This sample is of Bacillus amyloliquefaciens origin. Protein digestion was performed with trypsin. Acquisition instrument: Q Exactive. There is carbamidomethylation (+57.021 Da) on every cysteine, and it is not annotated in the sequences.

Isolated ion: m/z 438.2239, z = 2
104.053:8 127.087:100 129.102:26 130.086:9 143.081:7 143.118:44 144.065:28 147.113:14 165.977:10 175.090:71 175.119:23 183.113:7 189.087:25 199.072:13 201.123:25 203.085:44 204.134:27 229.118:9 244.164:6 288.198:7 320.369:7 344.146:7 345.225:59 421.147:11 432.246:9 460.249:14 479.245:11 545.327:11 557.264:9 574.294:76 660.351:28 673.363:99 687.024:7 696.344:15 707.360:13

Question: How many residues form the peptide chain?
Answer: A total of 8 residues.

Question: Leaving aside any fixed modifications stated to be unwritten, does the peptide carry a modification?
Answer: The answer is no.

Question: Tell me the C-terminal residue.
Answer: R (arginine).

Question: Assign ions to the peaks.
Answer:
175.12: y1
345.23: y3
460.25: y4
574.29: y5
673.36: y6
203.09: b2
557.26: y5-NH3
175.09: a2
201.12: int. DL-CO
229.12: int. DL
104.05: M immonium

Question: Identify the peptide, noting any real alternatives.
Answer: AMVNDLGR
Conf.: 99%

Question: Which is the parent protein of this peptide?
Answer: Translation initiation factor IF-2 (infB, A0AAP7TCI7), residues 437 to 444.